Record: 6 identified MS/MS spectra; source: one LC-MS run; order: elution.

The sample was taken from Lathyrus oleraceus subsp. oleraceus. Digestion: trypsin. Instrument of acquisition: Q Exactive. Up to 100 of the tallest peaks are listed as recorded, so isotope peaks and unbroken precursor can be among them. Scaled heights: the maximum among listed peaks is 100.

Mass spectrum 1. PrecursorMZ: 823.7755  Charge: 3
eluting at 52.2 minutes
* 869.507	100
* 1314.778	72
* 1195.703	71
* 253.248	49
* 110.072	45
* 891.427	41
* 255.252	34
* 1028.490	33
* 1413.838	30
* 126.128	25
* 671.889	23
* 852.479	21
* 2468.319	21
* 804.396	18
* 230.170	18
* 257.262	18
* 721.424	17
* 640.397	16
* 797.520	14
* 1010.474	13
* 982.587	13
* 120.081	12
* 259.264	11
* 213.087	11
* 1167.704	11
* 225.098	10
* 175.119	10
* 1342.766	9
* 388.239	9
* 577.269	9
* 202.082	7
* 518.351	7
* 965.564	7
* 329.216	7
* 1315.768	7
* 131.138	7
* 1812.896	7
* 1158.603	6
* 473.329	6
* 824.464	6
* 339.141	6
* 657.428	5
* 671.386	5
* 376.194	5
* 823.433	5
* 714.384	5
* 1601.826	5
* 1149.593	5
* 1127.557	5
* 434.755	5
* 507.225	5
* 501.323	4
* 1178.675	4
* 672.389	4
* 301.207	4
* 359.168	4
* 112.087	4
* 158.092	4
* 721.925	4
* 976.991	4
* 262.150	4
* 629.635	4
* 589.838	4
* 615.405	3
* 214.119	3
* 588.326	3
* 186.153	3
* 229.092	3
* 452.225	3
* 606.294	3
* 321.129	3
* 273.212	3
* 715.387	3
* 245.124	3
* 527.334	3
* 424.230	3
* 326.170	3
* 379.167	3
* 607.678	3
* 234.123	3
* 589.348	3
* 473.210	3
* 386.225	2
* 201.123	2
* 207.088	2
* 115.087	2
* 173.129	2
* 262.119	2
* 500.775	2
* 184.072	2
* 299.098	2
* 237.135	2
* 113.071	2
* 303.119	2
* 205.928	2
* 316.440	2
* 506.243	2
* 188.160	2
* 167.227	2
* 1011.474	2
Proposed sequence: [+229.1629]-ASIRPDIVNFVHSNISNNSR (99%)
Theoretical neutral mass: 2468.3087 Da
Residues whose order the peaks leave open: P5-D6, V8-N9, N14-I15, S16-N17
Matched peaks: 110.072: imm(H), 112.087: imm(R-NH3), 120.081: imm(F), 126.128: reporter ion, 131.138: reporter ion, 158.092: y1-NH3+, 173.129: int SI-CO, 175.119: y1+, 184.072: int SN-H2O, 201.123: int SI, 202.082: int SN, 207.088: int HS-H2O, 213.087: int PD, 214.119: int VN, 225.098: int HS, 229.092: int NN, 230.170: intact tag, 234.123: int NF-CO, 237.135: int VH, 245.124: y2-NH3+, 262.119: int NF, 262.150: y2+, 273.212: a1+, 301.207: b1+, 321.129: int HSN-H2O, 326.170: int PDI, 329.216: b4++, 339.141: int HSN, 359.168: y3-NH3+, 376.194: y3+, 388.239: b2+, 452.225: int HSNI, 473.210: y4-NH3+, 473.329: a3+, 501.323: b3+, 577.269: y5+, 589.348: b9-H2O++, 589.838: b9-NH3++, 640.397: b4-NH3+, 657.428: b4+, 671.889: b10++, 672.389: b10++ 13C, 721.424: b11++, 721.925: b11++ 13C, 804.396: y7+, 852.479: b6-NH3+, 869.507: b6+, 891.427: y8+, 965.564: b7-NH3+, 982.587: b7+, 1010.474: y9-H2O+, 1011.474: y9-H2O+ 13C, 1028.490: y9+, 1127.557: y10+, 1167.704: a9+, 1178.675: b9-NH3+, 1195.703: b9+, 1314.778: a10+, 1342.766: b10+, 1812.896: y16+

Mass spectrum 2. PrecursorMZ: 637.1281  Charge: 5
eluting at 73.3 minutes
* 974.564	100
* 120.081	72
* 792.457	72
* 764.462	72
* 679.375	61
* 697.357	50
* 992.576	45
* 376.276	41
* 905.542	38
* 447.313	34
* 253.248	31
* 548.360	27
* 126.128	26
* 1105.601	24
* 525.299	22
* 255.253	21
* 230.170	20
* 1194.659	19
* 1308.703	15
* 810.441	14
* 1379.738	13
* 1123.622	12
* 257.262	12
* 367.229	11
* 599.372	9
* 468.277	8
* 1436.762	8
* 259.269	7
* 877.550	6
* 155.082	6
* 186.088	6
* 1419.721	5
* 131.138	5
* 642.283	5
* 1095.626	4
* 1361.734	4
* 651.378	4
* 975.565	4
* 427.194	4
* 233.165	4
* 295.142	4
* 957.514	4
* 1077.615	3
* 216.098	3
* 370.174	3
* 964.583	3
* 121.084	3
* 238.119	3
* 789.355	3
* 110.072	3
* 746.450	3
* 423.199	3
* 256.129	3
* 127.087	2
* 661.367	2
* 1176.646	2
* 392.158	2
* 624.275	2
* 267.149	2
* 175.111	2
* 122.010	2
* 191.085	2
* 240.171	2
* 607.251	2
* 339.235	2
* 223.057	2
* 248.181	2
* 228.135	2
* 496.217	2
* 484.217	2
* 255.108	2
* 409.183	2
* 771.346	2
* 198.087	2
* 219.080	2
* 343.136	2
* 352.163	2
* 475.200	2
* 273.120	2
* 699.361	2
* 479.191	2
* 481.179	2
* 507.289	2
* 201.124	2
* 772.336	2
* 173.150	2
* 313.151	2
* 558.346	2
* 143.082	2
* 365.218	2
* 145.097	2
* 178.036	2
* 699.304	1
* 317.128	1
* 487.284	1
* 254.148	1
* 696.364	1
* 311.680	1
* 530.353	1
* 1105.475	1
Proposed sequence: [+229.1629]-HTGPGILSMANAGPGTNGSQFFIC[+45.9877]TAK[+229.1629] (90%)
Matched peaks: 110.072: imm(H), 120.081: imm(F), 121.084: imm(F) 13C, 126.128: reporter ion, 127.087: int GP-CO, 131.138: reporter ion, 155.082: int GP, 186.088: int AN, 191.085: int SM-CO, 198.087: int TN-H2O, 201.124: int LS, 216.098: int TN, 219.080: int SM, 230.170: intact tag, 238.119: int TGP-H2O, 254.148: b3-H2O++, 255.108: int GTN-H2O, 256.129: int TGP, 267.149: int FF-CO, 273.120: int GTN, 295.142: int FF, 311.680: b4++, 313.151: int TGPG, 317.128: int MAN, 339.235: a1+, 367.229: b1+, 370.174: int PGTN, 376.276: y1+, 427.194: int PGTNG, 447.313: y2+, 468.277: b2+, 507.289: b3-H2O+, 525.299: b3+, 530.353: y3-H2O+, 548.360: y3+, 651.378: a5+, 661.367: b5-H2O+, 679.375: b5+, 697.357: y4+, 764.462: a6+, 792.457: b6+, 810.441: y5+, 877.550: a7+, 905.542: b7+, 957.514: y6+, 964.583: a8+, 974.564: b8-H2O+, 975.565: b8-H2O+ 13C, 992.576: b8+, 1095.626: a9+, 1105.601: b9-H2O+, 1123.622: b9+, 1176.646: b10-H2O+, 1194.659: b10+, 1308.703: b11+, 1379.738: b12+, 1419.721: b13-NH3+, 1436.762: b13+

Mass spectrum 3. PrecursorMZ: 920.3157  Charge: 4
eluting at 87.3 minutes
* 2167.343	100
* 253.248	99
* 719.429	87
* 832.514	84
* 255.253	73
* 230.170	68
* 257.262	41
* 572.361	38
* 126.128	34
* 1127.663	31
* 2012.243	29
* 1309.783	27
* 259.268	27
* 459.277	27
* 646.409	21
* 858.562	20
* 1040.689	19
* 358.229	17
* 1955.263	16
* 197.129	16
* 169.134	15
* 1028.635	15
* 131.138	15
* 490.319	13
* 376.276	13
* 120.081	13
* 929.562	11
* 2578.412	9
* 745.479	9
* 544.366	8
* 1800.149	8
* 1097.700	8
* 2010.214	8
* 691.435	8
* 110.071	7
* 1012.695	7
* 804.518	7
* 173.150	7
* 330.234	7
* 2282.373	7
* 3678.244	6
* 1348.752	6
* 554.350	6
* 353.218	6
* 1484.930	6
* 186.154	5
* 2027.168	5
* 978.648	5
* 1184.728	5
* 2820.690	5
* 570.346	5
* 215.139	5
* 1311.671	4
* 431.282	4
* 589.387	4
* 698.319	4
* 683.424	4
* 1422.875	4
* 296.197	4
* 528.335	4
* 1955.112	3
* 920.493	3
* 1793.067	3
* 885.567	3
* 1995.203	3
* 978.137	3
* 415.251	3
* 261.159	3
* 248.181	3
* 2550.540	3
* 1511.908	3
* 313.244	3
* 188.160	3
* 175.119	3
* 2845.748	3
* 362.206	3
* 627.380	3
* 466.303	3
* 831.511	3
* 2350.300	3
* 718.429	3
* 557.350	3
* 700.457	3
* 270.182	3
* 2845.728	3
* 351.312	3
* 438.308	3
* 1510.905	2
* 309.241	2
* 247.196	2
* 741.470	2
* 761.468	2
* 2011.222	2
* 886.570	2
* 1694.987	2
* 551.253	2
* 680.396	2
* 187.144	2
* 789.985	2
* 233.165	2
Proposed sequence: [+229.1629]-QTIFLPVVGLVDPDK[+229.1629]LK[+229.1629]PGDLVGVNK[+229.1629] (99%)
Theoretical neutral mass: 3677.2307 Da
Residues whose order the peaks leave open: V8-G9, L10-V11, P13-D14, K15-L16, P18-D20
Matched peaks: 120.081: imm(F), 126.128: reporter ion, 131.138: reporter ion, 169.134: int PV-CO, 187.144: int TI-CO, 197.129: int PV, 215.139: int TI, 230.170: intact tag, 233.165: int IF-CO, 261.159: int IF, 270.182: int VGL, 296.197: int PVV, 330.234: a1+, 353.218: int PVVG, 358.229: b1+, 362.206: int TIF, 376.276: y1+, 431.282: a2+, 459.277: b2+, 466.303: int PVVGL, 490.319: y2+, 544.366: a3+, 554.350: b3-H2O+, 570.346: int PDK[+229.1629], 572.361: b3+, 589.387: y3+, 646.409: y4+, 691.435: a4+, 719.429: b4+, 745.479: y5+, 761.468: y15+++, 804.518: a5+, 832.514: b5+, 858.562: y6+, 929.562: b6+, 978.137: y12++, 1028.635: b7+, 1040.689: int PDK[+229.1629]LK[+229.1629], 1127.663: y9+, 1184.728: b9+, 1484.930: y10+, 1511.908: b12+, 1955.263: y12+, 2167.343: y14+, 2282.373: y15+, 2820.690: b20+, 3678.244: parent+

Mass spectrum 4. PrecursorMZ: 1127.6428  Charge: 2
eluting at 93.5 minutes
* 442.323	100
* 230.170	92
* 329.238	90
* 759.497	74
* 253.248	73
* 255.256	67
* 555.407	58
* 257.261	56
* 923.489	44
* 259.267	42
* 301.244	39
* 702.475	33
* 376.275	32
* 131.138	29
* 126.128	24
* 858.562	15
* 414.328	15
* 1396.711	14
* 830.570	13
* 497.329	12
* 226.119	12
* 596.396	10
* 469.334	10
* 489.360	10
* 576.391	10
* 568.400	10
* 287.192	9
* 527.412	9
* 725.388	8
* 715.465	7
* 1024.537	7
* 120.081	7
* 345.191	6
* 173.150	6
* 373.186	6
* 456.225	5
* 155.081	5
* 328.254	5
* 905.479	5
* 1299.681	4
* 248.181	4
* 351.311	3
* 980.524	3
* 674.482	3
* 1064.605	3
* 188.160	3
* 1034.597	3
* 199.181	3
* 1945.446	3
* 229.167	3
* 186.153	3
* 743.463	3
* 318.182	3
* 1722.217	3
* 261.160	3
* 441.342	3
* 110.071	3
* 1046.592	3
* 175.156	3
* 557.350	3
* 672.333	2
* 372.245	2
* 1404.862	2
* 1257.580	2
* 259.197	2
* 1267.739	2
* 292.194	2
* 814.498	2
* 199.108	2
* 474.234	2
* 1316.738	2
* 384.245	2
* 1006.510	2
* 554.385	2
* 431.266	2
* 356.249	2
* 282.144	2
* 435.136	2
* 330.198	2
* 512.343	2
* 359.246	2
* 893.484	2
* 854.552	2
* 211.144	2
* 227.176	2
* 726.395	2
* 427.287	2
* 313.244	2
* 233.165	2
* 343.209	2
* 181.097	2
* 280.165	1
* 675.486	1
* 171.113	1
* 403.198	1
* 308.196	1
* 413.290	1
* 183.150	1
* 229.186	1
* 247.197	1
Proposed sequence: [+229.1629]-VIIFGVPGAFTPTC[+45.9877]SLK[+229.1629] (90%)
Matched peaks: 120.081: imm(F), 126.128: reporter ion, 131.138: reporter ion, 155.081: int PG, 171.113: int TP-CO, 181.097: int TP-H2O, 199.108: int TP, 199.181: int II-CO, 226.119: int PGA, 227.176: int II, 230.170: intact tag, 233.165: int IF-CO, 261.160: int IF, 301.244: a1+, 318.182: int IFG, 329.238: b1+, 359.246: y1-NH3+, 373.186: int PGAF, 376.275: y1+, 414.328: a2+, 431.266: int IIFG, 435.136: int PTC[+45.9877]S, 442.323: b2+, 474.234: int PGAFT, 489.360: y2+, 527.412: a3+, 555.407: b3+, 576.391: y3+, 674.482: a4+, 675.486: a4+ 13C, 702.475: b4+, 725.388: y4+, 726.395: y4+ 13C, 759.497: b5+, 830.570: a6+, 858.562: b6+, 905.479: y6-H2O+, 923.489: y6+, 1024.537: y7+, 1396.711: y11+

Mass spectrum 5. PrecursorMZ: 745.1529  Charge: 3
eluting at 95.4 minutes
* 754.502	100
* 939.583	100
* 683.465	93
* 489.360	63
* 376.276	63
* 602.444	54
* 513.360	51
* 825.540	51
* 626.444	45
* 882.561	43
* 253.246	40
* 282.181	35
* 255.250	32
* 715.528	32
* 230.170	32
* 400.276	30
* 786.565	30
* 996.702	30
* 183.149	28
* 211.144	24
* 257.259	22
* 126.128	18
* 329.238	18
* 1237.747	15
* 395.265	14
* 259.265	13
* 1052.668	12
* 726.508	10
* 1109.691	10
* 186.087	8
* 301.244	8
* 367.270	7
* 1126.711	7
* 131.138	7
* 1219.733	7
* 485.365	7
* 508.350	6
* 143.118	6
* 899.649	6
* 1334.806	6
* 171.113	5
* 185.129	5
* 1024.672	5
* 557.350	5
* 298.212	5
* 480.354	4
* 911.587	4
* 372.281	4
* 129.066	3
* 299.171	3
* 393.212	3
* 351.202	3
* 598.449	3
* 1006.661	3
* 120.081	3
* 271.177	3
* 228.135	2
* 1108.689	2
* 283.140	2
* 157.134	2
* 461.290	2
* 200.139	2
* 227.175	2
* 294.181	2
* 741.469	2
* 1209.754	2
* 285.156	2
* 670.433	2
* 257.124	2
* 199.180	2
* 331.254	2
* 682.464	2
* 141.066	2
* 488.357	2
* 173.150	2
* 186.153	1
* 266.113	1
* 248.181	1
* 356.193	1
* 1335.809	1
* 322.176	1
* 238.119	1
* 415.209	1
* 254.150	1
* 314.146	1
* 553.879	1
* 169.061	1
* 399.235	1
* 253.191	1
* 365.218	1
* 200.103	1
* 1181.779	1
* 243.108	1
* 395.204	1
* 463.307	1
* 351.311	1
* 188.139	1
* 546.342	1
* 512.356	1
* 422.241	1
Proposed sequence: [+229.1629]-VALLGAAGGIGQPLALLIK[+229.1629] (99%)
Theoretical neutral mass: 2232.4339 Da
Residues whose order the peaks leave open: none
Matched peaks: 126.128: reporter ion, 129.066: int GA, 131.138: reporter ion, 143.118: int LG-CO, 157.134: int AL-CO, 171.113: int LG, 183.149: int PL-CO, 185.129: int AL, 186.087: int GQ, 199.180: int LL-CO, 200.103: int GAA, 211.144: int PL, 227.175: int LL, 228.135: int GGI, 230.170: intact tag, 257.124: int GAAG, 282.181: int PLA, 283.140: int GQP, 285.156: int GGIG, 298.212: int ALL, 299.171: int IGQ, 301.244: a1+, 329.238: b1+, 356.193: int GIGQ, 372.281: a2+, 376.276: y1+, 395.265: int PLAL, 400.276: b2+, 485.365: a3+, 489.360: y2+, 508.350: int PLALL, 513.360: b3+, 598.449: a4+, 602.444: y3+, 626.444: b4+, 683.465: b5+, 715.528: y4+, 726.508: a6+, 754.502: b6+, 786.565: y5+, 825.540: b7+, 882.561: b8+, 899.649: y6+, 911.587: a9+, 939.583: b9+, 996.702: y7+, 1024.672: a10+, 1052.668: b10+, 1109.691: b11+, 1181.779: y9+, 1209.754: a12+, 1219.733: b12-H2O+, 1237.747: b12+, 1334.806: b13+, 1335.809: b13+ 13C

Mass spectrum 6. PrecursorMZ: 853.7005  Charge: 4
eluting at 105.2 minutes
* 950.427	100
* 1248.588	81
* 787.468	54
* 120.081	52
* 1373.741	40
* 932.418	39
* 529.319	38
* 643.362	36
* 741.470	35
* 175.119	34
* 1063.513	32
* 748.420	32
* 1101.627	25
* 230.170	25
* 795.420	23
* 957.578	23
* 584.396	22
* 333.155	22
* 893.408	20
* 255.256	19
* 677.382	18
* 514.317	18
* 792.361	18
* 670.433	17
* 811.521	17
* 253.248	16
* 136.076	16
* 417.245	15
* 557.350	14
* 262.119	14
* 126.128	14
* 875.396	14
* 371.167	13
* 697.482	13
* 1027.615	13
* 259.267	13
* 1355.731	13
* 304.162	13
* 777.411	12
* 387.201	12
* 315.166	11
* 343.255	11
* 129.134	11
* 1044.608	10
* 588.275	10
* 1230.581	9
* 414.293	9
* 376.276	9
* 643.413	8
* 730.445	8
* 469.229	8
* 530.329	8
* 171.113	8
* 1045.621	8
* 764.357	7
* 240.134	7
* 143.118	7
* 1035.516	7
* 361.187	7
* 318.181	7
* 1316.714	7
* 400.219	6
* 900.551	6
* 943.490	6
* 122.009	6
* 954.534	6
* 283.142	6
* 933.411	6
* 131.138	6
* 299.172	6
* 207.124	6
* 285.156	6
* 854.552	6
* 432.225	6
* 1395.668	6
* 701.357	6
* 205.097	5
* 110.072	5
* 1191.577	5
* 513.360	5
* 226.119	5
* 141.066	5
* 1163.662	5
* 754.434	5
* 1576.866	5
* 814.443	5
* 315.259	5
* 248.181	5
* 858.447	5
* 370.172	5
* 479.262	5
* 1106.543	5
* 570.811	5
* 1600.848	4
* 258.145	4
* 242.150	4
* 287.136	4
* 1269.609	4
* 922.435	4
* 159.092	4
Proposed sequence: [+229.1629]-LADNC[+45.9877]TGLQGFLVFNAVGGGTGSGLGSLLLER (90%)
Matched peaks: 120.081: imm(F), 126.128: reporter ion, 129.134: reporter ion, 131.138: reporter ion, 143.118: int GL-CO, 171.113: int GL, 175.119: y1+, 205.097: int GF, 230.170: intact tag, 240.134: int SGL-H2O, 242.150: int LQ, 258.145: int SGL, 262.119: int FN, 285.156: int NAV, 287.136: y2-NH3+, 299.172: int GLQ, 304.162: y2+, 315.166: int GSGL, 315.259: a1+, 318.181: int GFL, 333.155: int QGF, 343.255: b1+, 361.187: int VFN, 400.219: y3-NH3+, 414.293: b2+, 417.245: y3+, 432.225: int VFNA, 529.319: b3+, 530.329: y4+, 643.362: b4+, 643.413: y5+, 730.445: y6+, 787.468: y7+, 792.361: b5+, 875.396: b6-H2O+, 893.408: b6+, 900.551: y8+, 922.435: a7+, 932.418: b7-H2O+, 950.427: b7+, 957.578: y9+, 1035.516: a8+, 1044.608: y10+, 1063.513: b8+, 1101.627: y11+, 1191.577: b9+, 1230.581: b10-H2O+, 1248.588: b10+, 1316.714: y14+, 1355.731: y15-H2O+, 1373.741: y15+, 1395.668: b11+
Further peaks fit a co-eluting peptide: [+229.1629]-LGLALNFSVFYYEILNSPDR, 3+, precursor 854.13. Ions: 387.201: y3+, 513.360: b3+, 584.396: b4+, 588.275: y5+, 697.482: b5+, 701.357: y6+, 811.521: b6+, 814.443: y7+, 943.490: y8+, 1045.621: b8+, 1106.543: y9+, 1269.609: y10+